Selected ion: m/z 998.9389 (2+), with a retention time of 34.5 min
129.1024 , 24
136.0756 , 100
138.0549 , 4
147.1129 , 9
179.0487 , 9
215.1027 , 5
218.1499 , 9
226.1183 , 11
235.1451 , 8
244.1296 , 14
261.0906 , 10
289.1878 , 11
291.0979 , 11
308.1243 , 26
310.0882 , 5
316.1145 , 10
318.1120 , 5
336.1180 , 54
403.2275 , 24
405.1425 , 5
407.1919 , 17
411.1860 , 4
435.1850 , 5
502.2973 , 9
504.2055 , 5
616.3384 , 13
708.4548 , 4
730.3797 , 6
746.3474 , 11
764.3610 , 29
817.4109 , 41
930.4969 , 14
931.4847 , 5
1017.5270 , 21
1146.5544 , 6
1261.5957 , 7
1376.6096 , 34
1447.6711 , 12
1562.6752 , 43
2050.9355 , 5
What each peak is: y1-H2O = 129.10, imm(Y) = 136.08, y1 = 147.11, internal VD = 215.10, y2 = 218.15, y3 = 289.19, a3 = 308.12, b3-H2O = 318.11, b3 = 336.12, y4 = 403.23, a4 = 407.19, b4 = 435.19, y5 = 502.30, y6 = 616.34, y7 = 730.38, y8 = 817.41, y9 = 930.50, y10 = 1017.53, y12 = 1261.60, y13 = 1376.61, y14 = 1447.67, y15 = 1562.68
Suggested sequence: N(deam)GYVDADDESLSNNVNAAK
Match confidence: 95%
PTMs: deamidation on N1
Calculated monoisotopic mass: 1995.8658 Da
Explained intensity: 76%
Bond coverage: 15 of 18
Source protein: Cytochrome P450 6k1 (552418, A0A7M7R984)
Location: 282-300
Organism: Apis mellifera
Observed mass: 1995.863 Da

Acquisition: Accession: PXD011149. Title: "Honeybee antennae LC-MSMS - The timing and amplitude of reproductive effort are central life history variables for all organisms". Sample source (organism): Apis mellifera. enzyme=trypsin. Recorded on Q Exactive.